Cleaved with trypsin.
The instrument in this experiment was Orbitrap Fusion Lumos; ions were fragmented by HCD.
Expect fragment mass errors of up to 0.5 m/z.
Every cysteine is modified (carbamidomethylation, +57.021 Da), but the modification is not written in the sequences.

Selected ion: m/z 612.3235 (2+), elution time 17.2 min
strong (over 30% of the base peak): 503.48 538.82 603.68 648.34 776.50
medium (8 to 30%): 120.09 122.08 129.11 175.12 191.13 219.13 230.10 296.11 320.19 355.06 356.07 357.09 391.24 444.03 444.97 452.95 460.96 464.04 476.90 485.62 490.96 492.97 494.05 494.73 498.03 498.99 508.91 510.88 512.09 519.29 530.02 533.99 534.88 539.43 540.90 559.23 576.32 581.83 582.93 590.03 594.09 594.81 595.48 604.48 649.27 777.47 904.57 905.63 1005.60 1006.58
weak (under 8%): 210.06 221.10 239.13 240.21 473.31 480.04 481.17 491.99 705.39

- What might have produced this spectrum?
  FATQKEKSER (0.99)

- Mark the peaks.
  175.12 = y1 | 391.24 = y3 | 519.29 = y4 | 648.34 = y5 | 776.50 = y6 | 904.57 = y7 | 452.95 = y7 2+ | 1005.60 = y8 | 503.48 = y8 2+ | 538.82 = y9 2+ | 219.13 = b2 | 320.19 = b3 | 576.32 = b5 | 705.39 = b6 | 559.23 = b5-NH3 | 191.13 = a2 | 603.68 = precursor-H2O 2+ | 649.27 = y5 isotope | 777.47 = y6 isotope | 905.63 = y7 isotope | 1006.58 = y8 isotope

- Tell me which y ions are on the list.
  y1, y3, y4, y5, y6, y7, y8 and y9.

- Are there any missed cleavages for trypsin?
  2 altogether: after K5 and K7.

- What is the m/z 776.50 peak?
  m/z 776.50 is y6: the last 6 residues (KEKSER), charge 1+.